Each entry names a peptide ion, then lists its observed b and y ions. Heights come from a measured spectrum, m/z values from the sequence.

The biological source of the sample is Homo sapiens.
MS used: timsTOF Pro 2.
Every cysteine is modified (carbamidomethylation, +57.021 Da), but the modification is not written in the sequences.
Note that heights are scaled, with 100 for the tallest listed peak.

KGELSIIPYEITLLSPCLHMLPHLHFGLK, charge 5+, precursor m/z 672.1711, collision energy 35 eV
317.218	24	y3
371.229	35	b7^2
419.755	24	b8^2
426.248	31	y7^2
428.250	14	b4
464.287	20	y4
474.774	12	y8^2
515.282	21	b5
531.316	30	y9^2
565.808	29	b10^2
596.837	21	y10^2
601.346	8	y5
628.366	71	b6
665.366	10	y11^2
672.874	27	b12^2
714.430	16	y6
721.908	33	y12^2
741.451	100	b7
801.923	14	y13^2
838.503	9	b8
850.450	51	y14^2
851.489	31	y7
893.966	21	y15^2
948.541	23	y8
950.508	20	y16^2
1001.567	16	b9
1007.050	42	y17^2
1057.574	6	y18^2
1061.625	13	y9
1114.116	32	y19^2
1130.609	34	b10
1148.608	3	b20^2
1178.637	18	y20^2
1192.666	15	y10
1243.693	11	b11
1260.169	18	y21^2
1329.725	15	y11
1442.809	15	y12

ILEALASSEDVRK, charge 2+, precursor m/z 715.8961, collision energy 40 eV
402.282	46	y3
427.255	50	b4
646.352	59	y5
698.408	55	b7
733.384	81	y6
820.416	74	y7
891.453	44	y8
1004.537	36	y9
1075.574	59	y10
1204.617	100	y11

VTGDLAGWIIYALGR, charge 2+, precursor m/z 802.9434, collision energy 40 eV
258.145	60	b3
345.224	83	y3
373.172	53	b4
416.262	45	y4
486.256	45	b5
557.293	82	b6
579.325	95	y5
614.314	64	b7
692.409	62	y6
800.394	74	b8
805.493	100	y7
913.478	44	b9
991.572	82	y8
1026.562	45	b10
1048.594	74	y9
1119.631	46	y10
1232.715	31	y11
1347.742	7	y12
1404.763	35	y13

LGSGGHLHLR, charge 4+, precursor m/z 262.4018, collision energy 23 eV
213.135	100	y3^2
288.203	68	y2
338.206	90	y5^2
366.717	93	y6^2
395.228	72	y7^2
425.262	65	y3
538.346	77	y4
675.405	82	y5
789.448	42	y7

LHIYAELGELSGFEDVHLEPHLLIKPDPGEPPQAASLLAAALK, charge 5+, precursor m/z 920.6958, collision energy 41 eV
364.234	43	b3
402.271	71	y4
420.734	69	b7^2
577.351	62	y12^2
586.392	30	y6
598.335	28	b5
613.824	42	b11^2
625.877	100	y13^2
699.476	32	y7
727.377	30	b6
767.435	46	y16^2
786.508	66	y8
837.904	48	b15^2
840.461	42	b7
857.545	15	y9
897.483	36	b8
928.583	19	y10
1026.526	42	b9
1050.607	41	y21^2
1056.641	7	y11
1077.031	37	b19^2
1153.694	23	y12

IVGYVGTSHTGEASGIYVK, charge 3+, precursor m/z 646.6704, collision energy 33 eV
369.213	37	y7^2
409.245	32	y3
522.329	30	y4
624.815	63	y12^2
675.338	24	y13^2
703.849	56	y14^2
753.383	55	y15^2
834.915	50	y16^2
863.426	100	y17^2
912.960	25	y18^2
923.483	25	y9
1024.531	29	y10
1161.590	37	y11
1248.622	31	y12

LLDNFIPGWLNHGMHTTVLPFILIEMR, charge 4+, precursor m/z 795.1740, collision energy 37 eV
306.159	39	y2
331.189	43	y5^2
342.202	35	b3
435.202	30	y3
509.791	41	y8^2
548.286	74	y4
566.333	34	y9^2
603.314	52	b5
661.370	100	y5
716.398	30	b6
774.454	34	y6
813.451	24	b7
879.476	37	y15^2
921.523	92	y7
974.480	46	b17^2
1018.575	100	y8
1024.015	26	b18^2
1061.569	21	y18^2
1080.557	50	b19^2
1131.659	21	y9
1154.608	28	y19^2
1183.119	33	y20^2
1202.617	25	b21^2
1230.728	15	y10
1231.645	34	y21^2
1331.776	9	y11
1420.737	4	b12

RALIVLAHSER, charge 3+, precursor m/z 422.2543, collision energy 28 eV
300.148	38	y5^2
304.162	28	y2
341.230	26	b3
356.690	20	y6^2
391.194	29	y3
437.785	23	b8^2
454.314	54	b4
481.301	21	b9^2
528.253	100	y4
553.382	100	b5
599.290	64	y5
666.466	31	b6
712.374	69	y6
737.503	18	b7
811.442	16	y7
924.526	17	y8

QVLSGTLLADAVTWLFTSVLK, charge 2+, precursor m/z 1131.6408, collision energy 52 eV
485.272	93	b5
586.320	63	b6
694.413	59	y6
699.404	50	b7
807.497	26	y7
812.488	95	b8
1193.693	100	y10
1450.794	33	y13